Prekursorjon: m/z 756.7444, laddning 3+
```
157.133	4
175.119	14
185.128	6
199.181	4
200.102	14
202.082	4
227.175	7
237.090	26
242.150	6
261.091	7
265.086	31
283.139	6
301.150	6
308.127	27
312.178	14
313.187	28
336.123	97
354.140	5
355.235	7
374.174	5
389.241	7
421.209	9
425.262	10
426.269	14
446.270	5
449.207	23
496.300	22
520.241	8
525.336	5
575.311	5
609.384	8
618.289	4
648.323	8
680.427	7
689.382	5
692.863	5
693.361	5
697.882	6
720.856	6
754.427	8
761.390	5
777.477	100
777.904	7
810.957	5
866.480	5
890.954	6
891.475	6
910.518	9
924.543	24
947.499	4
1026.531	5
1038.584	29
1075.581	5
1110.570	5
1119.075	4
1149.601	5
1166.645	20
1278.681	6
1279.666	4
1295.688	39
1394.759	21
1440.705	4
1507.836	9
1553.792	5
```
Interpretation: C(+47.98)IALAQLLVEQNFPAIAIHR (strong, 85%)
Elemental formula: C101H166N28O29S | Calculated monoisotopic mass: 2267.2096 Da | Precursor error: +0.8 ppm | Species: Homo sapiens | Order not shown by the fragments: C1-I2
Explained peaks:
```
157.133	4 (internal-IA-CO)
175.119	14 (y1)
185.128	6 (internal-IA)
199.181	4 (internal-LL-CO)
200.102	14 (internal-AQ)
202.082	4 (unassigned)
227.175	7 (internal-LL)
237.090	26 (a2)
242.150	6 (internal-QL)
261.091	7 (unassigned)
265.086	31 (b2)
283.139	6 (unassigned)
301.150	6 (unassigned)
308.127	27 (a3)
312.178	14 (y2)
313.187	28 (internal-LAQ)
336.123	97 (b3)
354.140	5 (unassigned)
355.235	7 (internal-QLL)
374.174	5 (unassigned)
389.241	7 (y7^2+)
421.209	9 (unassigned)
425.262	10 (y3)
426.269	14 (internal-LAQL)
446.270	5 (unassigned)
449.207	23 (b4)
496.300	22 (y4)
520.241	8 (b5)
525.336	5 (unassigned)
575.311	5 (y10-NH3^2+)
609.384	8 (y5)
618.289	4 (unassigned)
648.323	8 (unassigned)
680.427	7 (y6)
689.382	5 (unassigned)
692.863	5 (unassigned)
693.361	5 (unassigned)
697.882	6 (y12^2+)
720.856	6 (unassigned)
754.427	8 (y13^2+)
761.390	5 (b7)
777.477	100 (y7)
777.904	7 (unassigned)
810.957	5 (y14^2+)
866.480	5 (y15-NH3^2+)
890.954	6 (unassigned)
891.475	6 (unassigned)
910.518	9 (y16^2+)
924.543	24 (y8)
947.499	4 (unassigned)
1026.531	5 (unassigned)
1038.584	29 (y9)
1075.581	5 (unassigned)
1110.570	5 (unassigned)
1119.075	4 (unassigned)
1149.601	5 (unassigned)
1166.645	20 (y10)
1278.681	6 (unassigned)
1279.666	4 (unassigned)
1295.688	39 (y11)
1394.759	21 (y12)
1440.705	4 (unassigned)
1507.836	9 (y13)
1553.792	5 (unassigned)
```

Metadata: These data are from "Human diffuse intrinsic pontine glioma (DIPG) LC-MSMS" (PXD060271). Sample species: Homo sapiens. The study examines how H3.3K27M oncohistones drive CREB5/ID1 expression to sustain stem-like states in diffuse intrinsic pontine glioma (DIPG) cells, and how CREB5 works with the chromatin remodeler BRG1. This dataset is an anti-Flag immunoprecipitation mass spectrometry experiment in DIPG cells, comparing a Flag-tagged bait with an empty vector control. The proteins had been digested by trypsin. Measured on Q Exactive HF (HCD).